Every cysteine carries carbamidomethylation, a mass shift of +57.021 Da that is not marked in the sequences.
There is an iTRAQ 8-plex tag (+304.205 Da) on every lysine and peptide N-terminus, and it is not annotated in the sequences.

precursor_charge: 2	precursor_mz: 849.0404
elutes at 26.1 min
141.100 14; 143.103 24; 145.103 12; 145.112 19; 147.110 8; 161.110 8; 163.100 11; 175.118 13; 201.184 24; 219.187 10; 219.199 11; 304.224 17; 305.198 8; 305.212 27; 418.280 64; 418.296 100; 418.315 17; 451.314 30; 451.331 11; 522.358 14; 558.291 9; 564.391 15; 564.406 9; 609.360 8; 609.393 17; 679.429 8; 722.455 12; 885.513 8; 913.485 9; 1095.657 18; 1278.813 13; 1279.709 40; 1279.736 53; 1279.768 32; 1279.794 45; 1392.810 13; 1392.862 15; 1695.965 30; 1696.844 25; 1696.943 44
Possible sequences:
* IPSPLYISAK: firm
Mods: only the fixed ones
Molecular formula: C66[13C]14H133N17[15N]2O20
Error: +16.4 ppm
Share of listed intensity explained: 29%
Bond coverage: 5 of 9
Observed mass: 1696.066 Da
Residues the ladder does not order: P2-S3, P4-I7
Peaks accounted for: 305.212: intact tag, 418.296: b1, 451.314: y1, 522.358: y2, 558.291: internal-PSPLY, 609.393: y3, 1095.657: y7, 1279.768: y9

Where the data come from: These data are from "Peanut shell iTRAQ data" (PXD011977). The specimen is from Arachis hypogaea. Sample conditions: run type: fraction series; material: shell; extract: high-pH reversed-phase peptide fraction; itraq channels: mixed treatment conditions. Protein cleavage by trypsin. Mass spectrometer: TripleTOF 5600.